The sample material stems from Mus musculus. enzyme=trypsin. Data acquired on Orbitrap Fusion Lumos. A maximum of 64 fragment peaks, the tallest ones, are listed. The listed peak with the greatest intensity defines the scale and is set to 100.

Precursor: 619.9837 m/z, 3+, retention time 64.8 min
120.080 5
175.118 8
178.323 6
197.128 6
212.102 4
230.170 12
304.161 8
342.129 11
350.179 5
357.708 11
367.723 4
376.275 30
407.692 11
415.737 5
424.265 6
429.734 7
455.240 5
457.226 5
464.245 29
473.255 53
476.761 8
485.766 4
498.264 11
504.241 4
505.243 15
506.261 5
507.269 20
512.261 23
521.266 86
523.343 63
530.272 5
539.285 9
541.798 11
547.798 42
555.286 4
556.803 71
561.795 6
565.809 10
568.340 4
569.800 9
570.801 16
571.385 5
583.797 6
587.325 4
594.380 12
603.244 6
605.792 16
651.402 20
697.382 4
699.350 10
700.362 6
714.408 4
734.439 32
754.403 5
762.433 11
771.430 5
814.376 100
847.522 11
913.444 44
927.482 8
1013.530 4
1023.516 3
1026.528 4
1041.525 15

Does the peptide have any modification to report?
Yes, the peptide has a TMT 6/10/11-plex tag on the N-terminus, phosphorylation on T9 and a TMT 6/10/11-plex tag on K13.

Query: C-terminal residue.
K, that is, lysine.

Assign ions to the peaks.
376.28 y(1) +K[TMT6plex], 523.34 y(2) +F, 594.38 y(3) +A, 651.40 y(4) +G, 473.26 b(3) +[TMT6plex]-GAD, 699.35 b(5) +PE, 814.38 b(6) +D, 913.44 b(7) +V, 1026.53 b(8) +I, 734.44 y(5)-H3PO4, 367.72 y(5)-H3PO4++, 847.52 y(6)-H3PO4, 927.48 y(6)-H2O, 424.27 y(6)-H3PO4++, 464.25 y(6)-H2O++, 455.24 b(3)-H2O, 587.33 prec-H3PO4+++, 342.13 internal DPE, 457.23 internal EDVI, 120.08 immonium F, 230.17 tag ion

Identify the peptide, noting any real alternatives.
[TMT6plex]-GADPEDVIT[Phospho]GAFK[TMT6plex] (firm, 99%)